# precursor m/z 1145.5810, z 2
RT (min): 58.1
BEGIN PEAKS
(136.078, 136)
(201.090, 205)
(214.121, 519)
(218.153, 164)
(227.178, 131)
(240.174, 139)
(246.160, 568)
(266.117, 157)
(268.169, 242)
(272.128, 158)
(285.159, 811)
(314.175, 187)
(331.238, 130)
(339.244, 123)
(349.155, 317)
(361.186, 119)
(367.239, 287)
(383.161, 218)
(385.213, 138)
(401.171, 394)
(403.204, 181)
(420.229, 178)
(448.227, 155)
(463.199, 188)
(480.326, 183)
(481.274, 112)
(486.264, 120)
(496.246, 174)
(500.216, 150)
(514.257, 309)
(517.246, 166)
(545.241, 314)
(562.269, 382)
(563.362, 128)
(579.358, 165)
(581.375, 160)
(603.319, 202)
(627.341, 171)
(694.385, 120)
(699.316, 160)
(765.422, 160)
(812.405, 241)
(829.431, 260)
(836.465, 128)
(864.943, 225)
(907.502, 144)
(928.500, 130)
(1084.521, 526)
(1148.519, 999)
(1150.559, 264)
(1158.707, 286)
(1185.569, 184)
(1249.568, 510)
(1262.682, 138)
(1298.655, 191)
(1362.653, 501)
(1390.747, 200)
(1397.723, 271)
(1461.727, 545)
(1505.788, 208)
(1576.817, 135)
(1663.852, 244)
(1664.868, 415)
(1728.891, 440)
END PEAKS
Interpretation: VNAYNPGIVLTPM[+15.9949]WDEIDAR
Posterior probability: 0.99
Could also be: -
Modifications: oxidation on M13
Theoretical neutral mass: 2289.1100 Da
Backbone bonds with an ion: 11 of 19
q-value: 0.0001
Measured neutral mass: 2289.147 Da
Residues the ladder does not order: V1-N2, P6-I8, P12-D15, E16-I17, A19-R20
Fragment annotation: Imm-Y (136.078), b2 (214.121), y2 (246.160), int. PGI (268.169), b3 (285.159), int. NAY (349.155), y3 (361.186), int. PGIV (367.239), a4 (420.229), b4 (448.227), int. NAYN (463.199), int. PGIVL (480.326), b5-NH3 (545.241), b5 (562.269), int. PGIVLT (581.375), y5 (603.319), b7-NH3 (699.316), b8-NH3 (812.405), b8 (829.431), y15^2+ (864.943), b9 (928.500), y9-CH4SO (1084.521), y9 (1148.519), y10-CH4SO (1185.569), y10 (1249.568), y11-CH4SO (1298.655), y11 (1362.653), y12-CH4SO (1397.723), y12 (1461.727), y15 (1728.891)
Likely co-fragmented peptide: EAAEILSANGAIDQAAADTFIAK/2 at m/z 1145.59, with b2 (201.090), y2 (218.153), b3 (272.128), y3 (331.238), b4 (401.171), b5 (514.257), y5 (579.358), b6 (627.341), y6 (694.385), y7 (765.422), y8 (836.465), y9 (907.502), y15 (1505.788), y16 (1576.817), y17 (1663.852)

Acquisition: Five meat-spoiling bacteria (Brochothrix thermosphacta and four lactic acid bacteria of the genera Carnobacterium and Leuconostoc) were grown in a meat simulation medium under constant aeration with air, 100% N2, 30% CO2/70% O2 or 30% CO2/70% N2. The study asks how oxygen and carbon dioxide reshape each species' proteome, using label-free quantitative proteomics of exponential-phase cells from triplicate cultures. Sample details: material: bacterial cells; medium: meat simulation medium; time: exponential growth phase. Protein digestion was performed with trypsin. For these measurements the instrument was Q Exactive HF-X and fragmentation was done by HCD.